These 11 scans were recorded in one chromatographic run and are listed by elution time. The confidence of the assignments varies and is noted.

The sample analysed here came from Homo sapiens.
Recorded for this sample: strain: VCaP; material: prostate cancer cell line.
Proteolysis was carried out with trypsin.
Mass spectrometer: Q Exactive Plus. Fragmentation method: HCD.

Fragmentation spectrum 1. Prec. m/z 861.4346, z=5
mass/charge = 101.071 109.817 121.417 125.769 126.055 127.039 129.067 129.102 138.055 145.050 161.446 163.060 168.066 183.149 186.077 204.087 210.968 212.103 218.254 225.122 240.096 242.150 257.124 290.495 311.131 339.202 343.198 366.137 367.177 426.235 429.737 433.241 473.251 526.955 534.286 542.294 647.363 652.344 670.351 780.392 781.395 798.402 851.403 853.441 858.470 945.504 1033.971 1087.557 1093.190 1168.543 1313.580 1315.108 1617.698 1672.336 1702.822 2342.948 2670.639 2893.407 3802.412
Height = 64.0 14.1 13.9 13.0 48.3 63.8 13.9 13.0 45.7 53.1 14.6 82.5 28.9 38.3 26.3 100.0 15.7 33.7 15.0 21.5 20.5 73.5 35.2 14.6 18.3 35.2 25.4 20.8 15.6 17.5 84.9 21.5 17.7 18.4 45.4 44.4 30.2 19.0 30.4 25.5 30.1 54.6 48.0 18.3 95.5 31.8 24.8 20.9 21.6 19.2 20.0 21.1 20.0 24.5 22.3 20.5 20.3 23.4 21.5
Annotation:
y4: 433.241
y5: 534.286
y6: 647.363
y8: 858.470
y8^2: 429.737
y9: 945.504
y9^2: 473.251
y11: 1087.557
b2: 242.150
b3: 343.198
b5: 542.294
b6: 670.351
b7: 798.402
y1-H2O: 129.102
b2-NH3: 225.122
b6-H2O: 652.344
b7-H2O: 780.392
b7-NH3: 781.395
QPL internal: 339.202
PNLT internal: 426.235
immonium Q: 101.071
Match: LQTAQQQPLQQLQQQQQYHHHHAQQSAAASPNLTASQK as its M+2 isotope
Confidence: moderate

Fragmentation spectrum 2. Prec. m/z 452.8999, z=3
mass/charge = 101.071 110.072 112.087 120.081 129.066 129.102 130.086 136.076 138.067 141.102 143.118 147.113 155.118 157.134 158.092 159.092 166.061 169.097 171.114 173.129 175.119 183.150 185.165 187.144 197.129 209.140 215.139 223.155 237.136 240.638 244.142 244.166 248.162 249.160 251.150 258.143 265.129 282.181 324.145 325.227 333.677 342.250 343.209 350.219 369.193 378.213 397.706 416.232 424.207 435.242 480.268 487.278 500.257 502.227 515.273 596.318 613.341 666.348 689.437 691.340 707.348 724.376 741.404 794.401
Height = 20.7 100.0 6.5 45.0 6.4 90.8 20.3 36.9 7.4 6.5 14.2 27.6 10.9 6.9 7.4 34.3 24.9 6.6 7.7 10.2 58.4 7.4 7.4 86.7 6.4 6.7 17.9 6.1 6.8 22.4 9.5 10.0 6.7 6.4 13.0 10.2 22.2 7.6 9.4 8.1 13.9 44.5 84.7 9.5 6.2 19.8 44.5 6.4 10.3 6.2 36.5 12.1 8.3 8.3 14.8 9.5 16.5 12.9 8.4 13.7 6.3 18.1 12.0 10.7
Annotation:
y1: 175.119
y3: 343.209
y4: 480.268
y4^2: 240.638
y5: 666.348
y5^2: 333.677
y6^2: 369.193
y7: 794.401
y7^2: 397.706
b7: 691.340
y1-NH3: 158.092
b3-NH3: 282.181
b3-H2O^2: 141.102
immonium H: 110.072
immonium R-NH3: 112.087
immonium W: 159.092
Match: KVAC(+47.98)IGAWHPAR
Confidence: strong

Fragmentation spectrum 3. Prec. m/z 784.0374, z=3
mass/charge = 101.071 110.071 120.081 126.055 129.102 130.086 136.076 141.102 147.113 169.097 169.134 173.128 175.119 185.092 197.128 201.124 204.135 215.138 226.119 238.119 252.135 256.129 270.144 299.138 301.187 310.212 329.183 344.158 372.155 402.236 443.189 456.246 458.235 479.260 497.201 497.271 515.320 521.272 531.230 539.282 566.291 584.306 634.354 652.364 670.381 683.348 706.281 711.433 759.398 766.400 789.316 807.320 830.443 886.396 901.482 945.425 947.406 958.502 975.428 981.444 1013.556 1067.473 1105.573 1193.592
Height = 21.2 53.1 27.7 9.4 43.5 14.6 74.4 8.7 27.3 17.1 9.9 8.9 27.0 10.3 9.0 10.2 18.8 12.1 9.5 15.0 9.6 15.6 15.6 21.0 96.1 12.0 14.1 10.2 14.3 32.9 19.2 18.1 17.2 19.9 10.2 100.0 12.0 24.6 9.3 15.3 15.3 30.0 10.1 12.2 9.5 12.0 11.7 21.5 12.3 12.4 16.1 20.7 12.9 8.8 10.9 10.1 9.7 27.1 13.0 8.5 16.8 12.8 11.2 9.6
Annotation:
y1: 147.113
y2: 204.135
y3: 301.187
y4: 402.236
y5: 515.320
y7: 711.433
y11: 1013.556
b5: 706.281
b6: 807.320
b8: 975.428
y1-H2O: 129.102
y1-NH3: 130.086
b6-H2O: 789.316
PAS-H2O internal: 238.119
TPA-H2O internal: 252.135
PAS internal: 256.129
TPA internal: 270.144
PVL internal: 310.212
immonium Q: 101.071
Match: SRW(+31.99)DETPASQM(+15.99)GGSTPVLTPGK
Confidence: very weak

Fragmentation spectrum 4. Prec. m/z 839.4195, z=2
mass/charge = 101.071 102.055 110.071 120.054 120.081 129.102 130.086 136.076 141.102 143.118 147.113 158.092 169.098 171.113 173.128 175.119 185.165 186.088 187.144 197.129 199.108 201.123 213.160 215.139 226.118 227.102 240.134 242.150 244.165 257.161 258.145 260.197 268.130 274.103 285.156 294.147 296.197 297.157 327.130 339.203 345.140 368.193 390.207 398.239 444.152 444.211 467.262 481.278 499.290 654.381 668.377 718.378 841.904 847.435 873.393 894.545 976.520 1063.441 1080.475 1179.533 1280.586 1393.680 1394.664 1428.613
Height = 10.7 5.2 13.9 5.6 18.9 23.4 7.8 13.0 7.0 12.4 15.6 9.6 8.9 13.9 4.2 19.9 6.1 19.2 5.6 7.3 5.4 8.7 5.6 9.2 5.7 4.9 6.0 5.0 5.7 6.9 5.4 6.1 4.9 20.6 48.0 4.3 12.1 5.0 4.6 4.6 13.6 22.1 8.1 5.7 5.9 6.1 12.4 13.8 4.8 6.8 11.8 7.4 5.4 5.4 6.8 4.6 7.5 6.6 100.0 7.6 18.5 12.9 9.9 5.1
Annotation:
y1: 175.119
y3: 390.207
y9: 1080.475
y10: 1179.533
y11: 1280.586
y12: 1393.680
b2: 186.088
b3: 285.156
b4: 398.239
b5: 499.290
y9-NH3: 1063.441
b3-NH3: 268.130
b5-H2O: 481.278
a2: 158.092
a3: 257.161
PA-CO internal: 141.102
AV-CO internal: 143.118
PA internal: 169.098
AV internal: 171.113
TV-CO internal: 173.128
VI-CO internal: 185.165
IT-CO internal: 187.144
VP internal: 197.129
TV internal: 201.123
VI internal: 213.160
IT internal: 215.139
immonium Q: 101.071
immonium F: 120.081
immonium Y: 136.076
Match: NAVITVPAYFN(-17.03)DSQR
Confidence: moderate

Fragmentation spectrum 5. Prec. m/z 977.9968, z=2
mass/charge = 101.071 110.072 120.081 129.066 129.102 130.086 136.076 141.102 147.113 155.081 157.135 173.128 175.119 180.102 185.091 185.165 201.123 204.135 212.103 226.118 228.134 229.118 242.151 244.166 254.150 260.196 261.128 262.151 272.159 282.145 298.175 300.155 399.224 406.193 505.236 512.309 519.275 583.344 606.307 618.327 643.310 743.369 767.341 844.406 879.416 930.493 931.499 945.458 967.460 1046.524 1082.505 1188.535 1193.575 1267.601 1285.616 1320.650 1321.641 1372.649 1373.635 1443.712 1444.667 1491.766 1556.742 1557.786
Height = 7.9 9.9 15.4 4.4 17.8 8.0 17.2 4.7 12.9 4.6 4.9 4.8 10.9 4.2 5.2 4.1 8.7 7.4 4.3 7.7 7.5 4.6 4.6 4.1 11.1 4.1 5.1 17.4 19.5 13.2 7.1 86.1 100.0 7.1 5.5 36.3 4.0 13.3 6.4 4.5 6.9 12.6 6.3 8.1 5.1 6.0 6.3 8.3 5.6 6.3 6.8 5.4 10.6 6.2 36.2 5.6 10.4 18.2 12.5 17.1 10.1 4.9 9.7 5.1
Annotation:
y1: 147.113
y2: 204.135
y4: 406.193
y5: 519.275
y6: 606.307
y7: 743.369
y8: 844.406
y9: 945.458
y12: 1285.616
y12^2: 643.310
y13: 1372.649
b3: 300.155
b4: 399.224
b5: 512.309
b6: 583.344
y1-H2O: 129.102
y1-NH3: 130.086
y12-H2O: 1267.601
b3-H2O: 282.145
a3: 272.159
PG internal: 155.081
SI-CO internal: 173.128
SP internal: 185.091
SI internal: 201.123
immonium H: 110.072
Match: (+27.99)-GTIVLASPGWTTHSISDGK
Confidence: strong

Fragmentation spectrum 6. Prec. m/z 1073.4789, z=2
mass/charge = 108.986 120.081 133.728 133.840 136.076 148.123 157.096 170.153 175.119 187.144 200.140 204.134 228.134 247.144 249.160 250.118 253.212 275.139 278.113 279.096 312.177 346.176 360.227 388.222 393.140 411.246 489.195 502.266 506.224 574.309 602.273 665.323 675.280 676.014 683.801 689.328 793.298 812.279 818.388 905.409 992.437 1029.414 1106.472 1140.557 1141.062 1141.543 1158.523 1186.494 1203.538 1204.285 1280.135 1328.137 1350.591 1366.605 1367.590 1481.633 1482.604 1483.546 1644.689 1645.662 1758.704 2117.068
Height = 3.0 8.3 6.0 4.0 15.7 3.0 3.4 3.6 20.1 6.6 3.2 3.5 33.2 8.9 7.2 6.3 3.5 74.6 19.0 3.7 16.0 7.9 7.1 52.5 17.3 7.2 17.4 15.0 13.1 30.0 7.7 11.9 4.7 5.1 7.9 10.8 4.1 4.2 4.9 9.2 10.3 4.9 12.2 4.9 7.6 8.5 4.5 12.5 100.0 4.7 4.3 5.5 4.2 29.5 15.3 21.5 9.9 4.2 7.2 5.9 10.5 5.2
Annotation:
y1: 175.119
y2: 312.177
y3: 411.246
y4: 574.309
y5: 689.328
y7: 905.409
y8: 992.437
y9: 1106.472
y10: 1203.538
y10^2: 602.273
y11: 1366.605
y11^2: 683.801
y12: 1481.633
y13: 1644.689
b2: 275.139
b3: 388.222
b4: 502.266
b5: 665.323
a2: 247.144
a3: 360.227
IN-CO internal: 200.140
IN internal: 228.134
NY-CO internal: 250.118
NY internal: 278.113
YD internal: 279.096
NYD internal: 393.140
INYD internal: 506.224
immonium F: 120.081
immonium Y: 136.076
Match: (+27.99)-FVINYDYPNSSEDYVHR
Confidence: strong

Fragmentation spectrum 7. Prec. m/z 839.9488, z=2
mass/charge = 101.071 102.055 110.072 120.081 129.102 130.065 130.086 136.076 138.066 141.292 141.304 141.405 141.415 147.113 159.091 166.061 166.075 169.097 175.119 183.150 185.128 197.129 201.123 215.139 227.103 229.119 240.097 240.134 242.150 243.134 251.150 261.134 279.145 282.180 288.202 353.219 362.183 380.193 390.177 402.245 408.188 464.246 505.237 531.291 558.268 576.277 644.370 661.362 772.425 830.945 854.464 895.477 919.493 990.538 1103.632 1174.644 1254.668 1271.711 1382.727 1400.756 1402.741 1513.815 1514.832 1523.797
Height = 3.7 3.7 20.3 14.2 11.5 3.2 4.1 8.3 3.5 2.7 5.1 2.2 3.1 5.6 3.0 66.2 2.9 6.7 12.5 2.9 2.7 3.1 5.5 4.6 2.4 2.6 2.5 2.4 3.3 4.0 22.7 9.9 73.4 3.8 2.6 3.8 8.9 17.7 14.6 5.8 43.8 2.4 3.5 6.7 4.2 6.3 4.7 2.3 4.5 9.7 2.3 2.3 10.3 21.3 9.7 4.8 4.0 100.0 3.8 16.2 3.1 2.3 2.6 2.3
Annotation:
y1: 175.119
y3: 402.245
y4: 531.291
y5: 644.370
y6: 772.425
y7: 919.493
y8: 990.538
y9: 1103.632
y10: 1174.644
y11: 1271.711
y12: 1400.756
y13: 1513.815
b1: 166.061
b2: 279.145
b3: 408.188
b4: 505.237
b5: 576.277
y11-NH3: 1254.668
y12-H2O: 1382.727
b2-H2O: 261.134
b3-H2O: 390.177
b5-H2O: 558.268
a1: 138.066
a2: 251.150
a3: 380.193
p-H2O^2: 830.945
PA internal: 169.097
AL internal: 185.128
LE-CO internal: 215.139
EP internal: 227.103
QL internal: 242.150
LE internal: 243.134
PAL internal: 282.180
PALA internal: 353.219
immonium Q: 101.071
immonium E: 102.055
immonium H: 110.072
immonium F: 120.081
Match: (+27.99)-HLEPALAFQLELNR
Confidence: strong

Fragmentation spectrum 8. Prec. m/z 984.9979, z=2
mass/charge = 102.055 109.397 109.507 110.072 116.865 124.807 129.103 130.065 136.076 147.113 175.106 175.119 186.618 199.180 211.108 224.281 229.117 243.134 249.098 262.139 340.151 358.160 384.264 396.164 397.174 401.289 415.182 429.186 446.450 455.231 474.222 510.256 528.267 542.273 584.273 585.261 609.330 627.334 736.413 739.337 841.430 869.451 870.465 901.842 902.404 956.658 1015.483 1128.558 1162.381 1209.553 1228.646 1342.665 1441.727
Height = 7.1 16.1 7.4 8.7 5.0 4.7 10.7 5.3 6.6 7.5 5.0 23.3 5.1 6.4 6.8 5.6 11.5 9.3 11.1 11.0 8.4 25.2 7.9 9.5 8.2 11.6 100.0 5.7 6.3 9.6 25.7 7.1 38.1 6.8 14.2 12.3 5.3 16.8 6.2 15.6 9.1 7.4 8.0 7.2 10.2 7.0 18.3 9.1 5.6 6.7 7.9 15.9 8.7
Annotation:
y1: 147.113
y2: 262.139
y4: 474.222
y6: 739.337
y7: 902.404
y8: 1015.483
y9: 1128.558
y11: 1342.665
y12: 1441.727
b2: 229.117
b3: 358.160
b4: 415.182
b5: 528.267
b6: 627.334
b8: 841.430
y1-H2O: 129.103
y5-H2O: 584.273
b2-H2O: 211.108
b3-H2O: 340.151
b4-H2O: 397.174
b5-H2O: 510.256
b6-H2O: 609.330
YHQ internal: 429.186
LYHQ internal: 542.273
immonium E: 102.055
immonium H: 110.072
immonium Y: 136.076
Match: (+27.99)-VTEGLVDVILYHQPDDK
Confidence: strong

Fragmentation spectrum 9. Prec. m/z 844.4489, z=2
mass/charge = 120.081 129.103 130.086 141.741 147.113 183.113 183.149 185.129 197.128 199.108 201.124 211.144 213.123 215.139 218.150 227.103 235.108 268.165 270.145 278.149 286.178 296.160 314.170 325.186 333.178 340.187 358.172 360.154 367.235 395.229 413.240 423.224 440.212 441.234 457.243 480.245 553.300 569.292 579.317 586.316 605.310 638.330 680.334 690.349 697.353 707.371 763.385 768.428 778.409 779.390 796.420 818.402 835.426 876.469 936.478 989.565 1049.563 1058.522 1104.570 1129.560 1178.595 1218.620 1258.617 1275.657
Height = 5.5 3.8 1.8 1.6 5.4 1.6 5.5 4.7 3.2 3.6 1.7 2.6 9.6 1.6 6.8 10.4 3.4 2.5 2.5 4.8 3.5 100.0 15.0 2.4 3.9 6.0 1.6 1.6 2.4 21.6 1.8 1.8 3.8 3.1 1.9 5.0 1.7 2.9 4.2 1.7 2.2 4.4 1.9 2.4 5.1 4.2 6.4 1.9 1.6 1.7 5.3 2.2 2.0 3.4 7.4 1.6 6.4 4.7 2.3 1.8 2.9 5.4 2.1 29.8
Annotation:
y1: 147.113
y2: 218.150
y3: 333.178
y4: 480.245
y5: 579.317
y6: 707.371
y7: 835.426
y8: 936.478
y9: 1049.563
y10: 1178.595
y11: 1275.657
y11^2: 638.330
b2: 213.123
b3: 314.170
b4: 413.240
y1-H2O: 129.103
y1-NH3: 130.086
y2-NH3: 201.124
y6-NH3: 690.349
y7-NH3: 818.402
b3-H2O: 296.160
b4-H2O: 395.229
a2: 185.129
a3: 286.178
VP internal: 197.128
PE-CO internal: 199.108
LT internal: 215.139
PE internal: 227.103
PEL internal: 340.187
TQQ internal: 358.172
PELT internal: 441.234
TQQV internal: 457.243
PELTQ internal: 569.292
PELTQQ internal: 697.353
immonium F: 120.081
Match: (+27.99)-ALTVPELTQQVFDAK
Confidence: strong

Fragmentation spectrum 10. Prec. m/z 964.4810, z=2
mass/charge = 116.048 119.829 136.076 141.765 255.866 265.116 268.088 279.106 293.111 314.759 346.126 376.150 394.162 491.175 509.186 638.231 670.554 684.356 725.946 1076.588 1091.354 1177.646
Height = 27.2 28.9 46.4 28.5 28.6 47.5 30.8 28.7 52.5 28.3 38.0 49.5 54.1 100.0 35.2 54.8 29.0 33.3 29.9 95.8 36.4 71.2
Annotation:
y10: 1076.588
y11: 1177.646
b2: 293.111
b3: 394.162
b4: 509.186
b5: 638.231
b3-H2O: 376.150
b4-H2O: 491.175
a2: 265.116
TDE internal: 346.126
immonium Y: 136.076
Match: (+27.99)-TYTDELTPIESAVSVFK
Confidence: weak

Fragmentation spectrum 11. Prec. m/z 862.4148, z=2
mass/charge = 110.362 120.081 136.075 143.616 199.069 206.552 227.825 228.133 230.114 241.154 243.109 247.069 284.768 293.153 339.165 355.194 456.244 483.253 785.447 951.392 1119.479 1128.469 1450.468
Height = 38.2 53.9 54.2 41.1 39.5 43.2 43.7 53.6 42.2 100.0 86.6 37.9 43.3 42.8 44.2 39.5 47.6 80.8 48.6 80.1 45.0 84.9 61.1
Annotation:
y10: 1128.469
b2: 241.154
b3: 355.194
b4: 483.253
Match: (+27.99)-VINQILTEM(+15.99)DGMSTK
Confidence: very weak
Alternative assignments: (+27.99)-VINQILTEMDGM(+15.99)STK, very weak
These differ only in where the modification sits.